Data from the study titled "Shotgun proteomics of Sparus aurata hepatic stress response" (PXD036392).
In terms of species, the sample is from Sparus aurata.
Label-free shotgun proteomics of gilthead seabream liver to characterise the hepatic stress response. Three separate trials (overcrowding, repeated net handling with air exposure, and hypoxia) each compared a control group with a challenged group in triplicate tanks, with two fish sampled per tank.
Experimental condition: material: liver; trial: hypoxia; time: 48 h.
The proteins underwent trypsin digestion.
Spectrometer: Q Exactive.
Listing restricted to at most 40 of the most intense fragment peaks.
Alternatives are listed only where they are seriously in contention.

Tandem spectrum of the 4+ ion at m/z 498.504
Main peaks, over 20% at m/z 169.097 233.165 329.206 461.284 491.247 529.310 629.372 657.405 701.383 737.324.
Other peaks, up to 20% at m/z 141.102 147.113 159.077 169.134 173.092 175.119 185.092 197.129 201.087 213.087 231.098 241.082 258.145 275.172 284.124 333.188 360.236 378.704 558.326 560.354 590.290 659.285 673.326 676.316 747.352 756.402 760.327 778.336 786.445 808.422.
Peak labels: 147.113 (y1+ +K) | 360.236 (y3+ +GR) | 461.284 (y4+ +T) | 560.354 (y5+ +V) | 657.405 (y6+ +P) | 329.206 (y6++) | 786.445 (y7+ +E) | 676.316 (b7+) | 659.285 (b7-NH3+) | 258.145 (int VTG)
Possible sequences:
1. VNGNHGPVAETEEPVTGRK | 0.90
Modified residues: none | Chemical formula: C83H135N27O30 | Protein: Phenylalanine-4-hydroxylase (PAH, A0A671WTF0) | Location: 8-26 | Measured neutral mass: 1989.987 Da | Stretches of unproven order: V1-P7, V8-E12, G17-R18